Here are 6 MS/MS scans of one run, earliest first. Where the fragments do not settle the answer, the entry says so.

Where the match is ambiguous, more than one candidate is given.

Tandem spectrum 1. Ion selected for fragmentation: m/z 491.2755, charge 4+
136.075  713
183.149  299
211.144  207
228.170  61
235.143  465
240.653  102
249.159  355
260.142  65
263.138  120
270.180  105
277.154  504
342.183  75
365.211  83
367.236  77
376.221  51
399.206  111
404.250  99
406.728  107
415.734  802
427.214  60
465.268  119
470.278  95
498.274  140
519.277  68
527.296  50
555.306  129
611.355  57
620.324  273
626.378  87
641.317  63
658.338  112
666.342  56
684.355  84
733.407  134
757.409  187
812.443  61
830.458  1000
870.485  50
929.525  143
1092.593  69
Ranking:
1. MKPLMGVIYVPLTDKEK (0.99)
Precursor error: -0.0 ppm
Share of listed intensity explained: 91%
Organism: Homo sapiens
Ions assigned: Y immonium = 136.075, int. PL-28 = 183.149, int. PL = 211.144, int. YV-28 = 235.143, int. IY-28 = 249.159, b2 = 260.142, int. YV = 263.138, int. GVI = 270.180, int. IY = 277.154, int. PLM = 342.183, int. VIY = 376.221, int. PLMG = 399.206, y3 = 404.250, y7-18^2+ = 406.728, y7^2+ = 415.734, int. PLTD = 427.214, y8^2+ = 465.268, b4 = 470.278, y13^3+ = 498.274, y4 = 519.277, int. PLMGVI = 611.355, y5 = 620.324, b6-17 = 641.317, b6 = 658.338, int. PLTDKE = 684.355, y6 = 733.407, b7 = 757.409, y7-18 = 812.443, y7 = 830.458, b8 = 870.485, y8 = 929.525, y9 = 1092.593

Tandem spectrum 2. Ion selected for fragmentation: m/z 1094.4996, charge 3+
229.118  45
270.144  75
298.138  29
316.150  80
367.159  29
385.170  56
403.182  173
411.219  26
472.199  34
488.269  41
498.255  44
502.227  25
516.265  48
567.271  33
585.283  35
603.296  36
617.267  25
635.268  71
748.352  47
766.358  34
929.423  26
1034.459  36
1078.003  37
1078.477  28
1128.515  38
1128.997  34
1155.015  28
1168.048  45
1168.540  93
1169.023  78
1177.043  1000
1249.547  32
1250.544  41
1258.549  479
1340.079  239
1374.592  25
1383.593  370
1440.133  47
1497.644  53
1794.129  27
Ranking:
1. SSLDLSYYPTSSSTSFMSSSSSSSSWLTRR (0.90)
Precursor error: -1.8 ppm
Share of listed intensity explained: 86%
Organism: Homo sapiens
Ions assigned: int. LD = 229.118, b3-18 = 270.144, int. SLD-18 = 298.138, int. SLD = 316.150, b4-18 = 385.170, b4 = 403.182, a5 = 488.269, b5-18 = 498.255, b5 = 516.265, b6-18 = 585.283, b6 = 603.296, b7-18 = 748.352, b7 = 766.358, b8 = 929.423, y19^2+ = 1034.459, y20^2+ = 1078.003, y21^2+ = 1128.515, y22-18^2+ = 1168.048, y22-17^2+ = 1168.540, y22^2+ = 1177.043, y23-18^2+ = 1249.547, y23^2+ = 1258.549, y24^2+ = 1340.079, y25-18^2+ = 1374.592, y25^2+ = 1383.593, y26^2+ = 1440.133

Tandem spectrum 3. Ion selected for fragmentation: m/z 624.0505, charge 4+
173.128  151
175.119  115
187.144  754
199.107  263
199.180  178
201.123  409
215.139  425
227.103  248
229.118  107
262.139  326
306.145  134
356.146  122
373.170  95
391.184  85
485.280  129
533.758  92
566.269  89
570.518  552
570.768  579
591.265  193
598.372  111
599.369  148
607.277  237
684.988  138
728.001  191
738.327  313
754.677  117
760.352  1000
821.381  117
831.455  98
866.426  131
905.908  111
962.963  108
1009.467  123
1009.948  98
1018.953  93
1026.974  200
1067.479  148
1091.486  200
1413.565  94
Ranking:
1. LTPEEIERMVNDAEKFAEEDK (0.99)
Precursor error: -0.5 ppm
Share of listed intensity explained: 68%
Organism: Homo sapiens
Ions assigned: a2 = 187.144, int. TP = 199.107, b2 = 215.139, int. PE = 227.103, y2 = 262.139, int. PEE = 356.146, y3-18 = 373.170, y3 = 391.184, y9^2+ = 533.758, y19^4+ = 570.518, y19^4+ 13C = 570.768, y5 = 591.265, y17^3+ = 684.988, y18^3+ = 728.001, y6 = 738.327, y19^3+ = 760.352, y7 = 866.426, y15^2+ = 905.908, y17^2+ = 1026.974, y18^2+ = 1091.486

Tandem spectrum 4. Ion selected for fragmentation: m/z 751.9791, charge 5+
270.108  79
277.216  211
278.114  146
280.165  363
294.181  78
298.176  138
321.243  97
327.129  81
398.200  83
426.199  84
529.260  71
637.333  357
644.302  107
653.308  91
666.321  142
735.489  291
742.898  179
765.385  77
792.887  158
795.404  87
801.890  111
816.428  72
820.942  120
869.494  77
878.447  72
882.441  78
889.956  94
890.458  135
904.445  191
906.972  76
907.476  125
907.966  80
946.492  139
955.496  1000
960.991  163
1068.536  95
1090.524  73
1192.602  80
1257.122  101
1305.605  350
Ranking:
1. SQAEDVRVEGSFPVTMLPGDGVGPELMHAVKEVFK (0.60)
2. something else (0.40)
Ions assigned: b3-17 = 270.108, int. PVT-18 = 280.165, y2 = 294.181, int. PVT = 298.176, int. PGDG = 327.129, int. PGDGV = 426.199, y18^3+ = 637.333, b12-18^2+ = 644.302, b12^2+ = 653.308, y13^2+ = 742.898, b15-18^2+ = 792.887, b15^2+ = 801.890, y15^2+ = 820.942, y17^2+ = 906.972, y17^2+ 13C = 907.476, y18-18^2+ = 946.492, y18^2+ = 955.496, b12 = 1305.605

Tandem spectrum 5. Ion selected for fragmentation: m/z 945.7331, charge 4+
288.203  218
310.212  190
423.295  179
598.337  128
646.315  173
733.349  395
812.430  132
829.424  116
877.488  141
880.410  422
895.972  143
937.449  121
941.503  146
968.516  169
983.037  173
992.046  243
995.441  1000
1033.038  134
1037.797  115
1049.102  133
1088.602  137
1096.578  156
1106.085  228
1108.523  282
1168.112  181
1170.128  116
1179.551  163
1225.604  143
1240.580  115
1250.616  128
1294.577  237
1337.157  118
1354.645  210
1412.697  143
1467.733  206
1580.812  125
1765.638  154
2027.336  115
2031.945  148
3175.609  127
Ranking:
1. ELDLRGYKIPVIENLGATLDQFDAIDFSDNEIR (0.90)
Precursor error: -0.6 ppm
Share of listed intensity explained: 61%
Organism: Homo sapiens
Ions assigned: y2 = 288.203, int. IPV = 310.212, int. IPVI = 423.295, y5 = 646.315, y6 = 733.349, b14-17^2+ = 812.430, b7-18 = 829.424, b15^2+ = 877.488, y7 = 880.410, b17^2+ = 941.503, b18-18^2+ = 983.037, b18^2+ = 992.046, y8 = 995.441, b9 = 1088.602, b20^2+ = 1106.085, y9 = 1108.523, b21^2+ = 1170.128, y10 = 1179.551, y11 = 1294.577

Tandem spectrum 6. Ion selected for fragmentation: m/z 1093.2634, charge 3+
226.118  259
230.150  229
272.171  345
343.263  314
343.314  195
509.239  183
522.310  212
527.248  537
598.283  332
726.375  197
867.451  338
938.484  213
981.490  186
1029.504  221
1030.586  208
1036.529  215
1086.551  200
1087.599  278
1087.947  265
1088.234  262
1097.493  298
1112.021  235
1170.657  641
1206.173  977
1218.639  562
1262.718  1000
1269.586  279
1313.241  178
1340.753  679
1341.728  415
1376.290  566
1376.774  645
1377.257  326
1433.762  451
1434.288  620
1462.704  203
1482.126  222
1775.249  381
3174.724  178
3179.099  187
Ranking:
1. [Gln->pyro-Glu]-QATKDAGVIAGLNVLRIINEPTAAAIAYGLDR (0.60)
2. something else (0.40)
Ions assigned: int. TK = 230.150, b5-18 = 509.239, b5 = 527.248, b6 = 598.283, b9 = 867.451, b10 = 938.484, b20^2+ = 1030.586, precursor-17^3+ = 1087.599, y22^2+ = 1170.657, y23^2+ = 1206.173, y12 = 1218.639, y24^2+ = 1262.718, y26^2+ = 1340.753, y27^2+ = 1376.290

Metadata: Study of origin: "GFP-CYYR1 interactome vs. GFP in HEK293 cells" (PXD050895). The biological material was derived from Homo sapiens. The study asks which proteins interact with the previously uncharacterised protein CYYR1. HEK293 cells were transfected with GFP-CYYR1 or GFP alone, and lysates were purified on GFP-Trap resin and compared by label-free quantitative proteomics, with five biological replicates per condition. Sample conditions: strain: HEK293; material: cell lysate; extract: GFP-Trap affinity pull-down. Digested with trypsin. Fragment spectra were generated by HCD and measured on Q Exactive HF-X.